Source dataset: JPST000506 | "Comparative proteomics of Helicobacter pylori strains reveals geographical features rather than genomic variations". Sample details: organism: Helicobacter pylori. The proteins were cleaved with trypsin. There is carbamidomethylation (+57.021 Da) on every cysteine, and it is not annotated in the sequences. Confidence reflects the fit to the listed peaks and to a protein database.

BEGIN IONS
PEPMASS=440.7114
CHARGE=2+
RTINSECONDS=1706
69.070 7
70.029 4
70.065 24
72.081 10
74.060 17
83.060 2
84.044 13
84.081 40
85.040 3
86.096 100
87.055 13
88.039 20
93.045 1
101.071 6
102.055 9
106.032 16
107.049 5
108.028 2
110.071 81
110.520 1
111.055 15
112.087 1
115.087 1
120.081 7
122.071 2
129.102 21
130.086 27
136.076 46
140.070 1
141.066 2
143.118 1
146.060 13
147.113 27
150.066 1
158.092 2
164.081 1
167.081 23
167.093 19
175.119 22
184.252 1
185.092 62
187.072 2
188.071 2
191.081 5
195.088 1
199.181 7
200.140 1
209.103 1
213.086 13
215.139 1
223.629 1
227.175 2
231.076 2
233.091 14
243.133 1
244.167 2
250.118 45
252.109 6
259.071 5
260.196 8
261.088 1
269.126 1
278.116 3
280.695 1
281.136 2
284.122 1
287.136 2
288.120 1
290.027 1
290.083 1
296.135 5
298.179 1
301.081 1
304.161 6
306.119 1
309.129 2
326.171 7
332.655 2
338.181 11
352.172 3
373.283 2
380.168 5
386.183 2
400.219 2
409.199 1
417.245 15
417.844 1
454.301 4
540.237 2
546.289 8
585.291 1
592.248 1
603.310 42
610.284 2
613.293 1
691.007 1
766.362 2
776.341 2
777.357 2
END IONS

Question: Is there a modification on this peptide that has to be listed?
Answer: Modifications to report: none.

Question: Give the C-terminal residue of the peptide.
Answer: Arginine, symbol R.

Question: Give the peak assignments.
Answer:
86.096 imm. L/I
136.076 imm. Y
250.118 a(2)
603.310 y(5)
175.119 y(1)
417.245 y(3)
87.055 a(1)
84.044 imm. E-18
102.055 imm. E
546.289 y(4)
304.161 y(2)
278.116 b(2)
287.136 y(2)-17
400.219 y(3)-17
158.092 y(1)-17
112.087 imm. R-17
261.088 b(2)-17

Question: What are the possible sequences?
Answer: NYGELER
Chance of being right: 0.99

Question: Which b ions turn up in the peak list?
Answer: b2.

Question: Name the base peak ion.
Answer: m/z 86.096 corresponds to imm. L/I, i.e. the immonium ion of leucine or isoleucine.